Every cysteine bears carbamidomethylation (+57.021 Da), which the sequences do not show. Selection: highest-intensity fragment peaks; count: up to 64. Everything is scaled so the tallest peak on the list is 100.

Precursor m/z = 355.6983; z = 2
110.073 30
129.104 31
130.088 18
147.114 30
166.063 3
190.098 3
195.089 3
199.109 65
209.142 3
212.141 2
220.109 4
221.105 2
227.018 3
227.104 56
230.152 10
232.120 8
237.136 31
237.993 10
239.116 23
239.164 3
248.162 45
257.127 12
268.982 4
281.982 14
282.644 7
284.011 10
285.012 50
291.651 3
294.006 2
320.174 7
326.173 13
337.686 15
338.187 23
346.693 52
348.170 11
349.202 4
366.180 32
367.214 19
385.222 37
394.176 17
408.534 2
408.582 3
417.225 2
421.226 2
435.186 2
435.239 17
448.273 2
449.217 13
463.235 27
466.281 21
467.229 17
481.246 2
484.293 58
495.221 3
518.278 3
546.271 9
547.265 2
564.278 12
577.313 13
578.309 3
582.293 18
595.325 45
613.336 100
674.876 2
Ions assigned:
| m/z | ion |
|---|---|
| 147.114 | y1 +K |
| 248.162 | y2 +T |
| 385.222 | y3 +H |
| 484.293 | y4 +V |
| 613.336 | y5 +E |
| 227.104 | b2 +PE |
| 326.173 | b3 +V |
| 463.235 | b4 +H |
| 232.120 | b4^2 |
| 564.278 | b5 +T |
| 282.644 | b5^2 |
| 129.104 | y1-H2O |
| 130.088 | y1-NH3 |
| 230.152 | y2-H2O |
| 367.214 | y3-H2O |
| 466.281 | y4-H2O |
| 595.325 | y5-H2O |
| 546.271 | b5-H2O |
| 199.109 | a2 |
| 435.239 | a4 |
| 346.693 | prec-H2O^2 |
| 209.142 | int VH-CO |
| 221.105 | int HT-H2O |
| 237.136 | int VH |
| 239.116 | int HT |
| 320.174 | int VHT-H2O |
| 338.187 | int VHT |
| 348.170 | int EVH-H2O |
| 366.180 | int EVH |
| 467.229 | int EVHT |
| 110.073 | imm H |
Best candidate: PEVHTK
Confidence in the match: almost certain
Lower-ranked matches: none
Calculated monoisotopic mass: 709.3759 Da; Precursor mass error: +8.7 ppm; Cleavages seen: 5 of 5; Stretches of unproven order: none

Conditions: Sample origin: Homo sapiens. enzyme=trypsin. The fragmentation method was HCD.